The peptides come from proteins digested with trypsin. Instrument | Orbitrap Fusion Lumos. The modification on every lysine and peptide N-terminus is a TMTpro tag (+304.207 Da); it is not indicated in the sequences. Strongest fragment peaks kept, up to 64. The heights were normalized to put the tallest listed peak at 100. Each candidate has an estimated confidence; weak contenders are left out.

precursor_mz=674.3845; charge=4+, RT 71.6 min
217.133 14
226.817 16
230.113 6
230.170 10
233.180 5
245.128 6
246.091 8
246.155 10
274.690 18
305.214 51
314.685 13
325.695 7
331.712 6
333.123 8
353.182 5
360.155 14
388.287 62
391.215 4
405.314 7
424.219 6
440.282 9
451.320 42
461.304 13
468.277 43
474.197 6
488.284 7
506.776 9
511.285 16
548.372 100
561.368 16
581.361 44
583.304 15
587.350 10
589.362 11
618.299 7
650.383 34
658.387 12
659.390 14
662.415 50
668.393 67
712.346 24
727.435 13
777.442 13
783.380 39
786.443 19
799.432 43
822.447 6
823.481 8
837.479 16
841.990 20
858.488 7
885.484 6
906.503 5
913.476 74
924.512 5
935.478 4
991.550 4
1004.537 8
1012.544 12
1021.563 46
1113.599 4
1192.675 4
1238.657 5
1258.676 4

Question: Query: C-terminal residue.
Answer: It is lysine (K).

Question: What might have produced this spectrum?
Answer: YISMNVTQKPFDNPK [99%]

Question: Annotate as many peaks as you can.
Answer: 217.133 = int PF-28, 230.113 = int TQ, 245.128 = int PF, 246.091 = int MN, 274.690 = y2^2, 305.214 = tag ion, 331.712 = y3^2, 333.123 = int SMN, 360.155 = int PFD, 440.282 = a1, 451.320 = y1, 468.277 = b1, 474.197 = int PFDN, 511.285 = y6^2, 548.372 = y2, 561.368 = int QK, 581.361 = b2, 650.383 = b3-18, 662.415 = y3, 668.393 = b3, 727.435 = y7^2, 777.442 = y4, 799.432 = b4, 837.479 = b9^2, 841.990 = y9^2, 885.484 = a5, 906.503 = y5-18, 913.476 = b5, 924.512 = y5, 1004.537 = y6-17, 1012.544 = b6, 1021.563 = y6, 1113.599 = b7

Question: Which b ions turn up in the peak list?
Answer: b1, b2, b3, b4, b5, b6, b7 and b9.

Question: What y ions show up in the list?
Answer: y1, y2, y3, y4, y5, y6, y7 and y9.

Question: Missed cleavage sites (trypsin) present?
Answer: It has none.

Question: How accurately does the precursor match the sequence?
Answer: The deviation from the calculated m/z of 674.3831 is +2.1 ppm.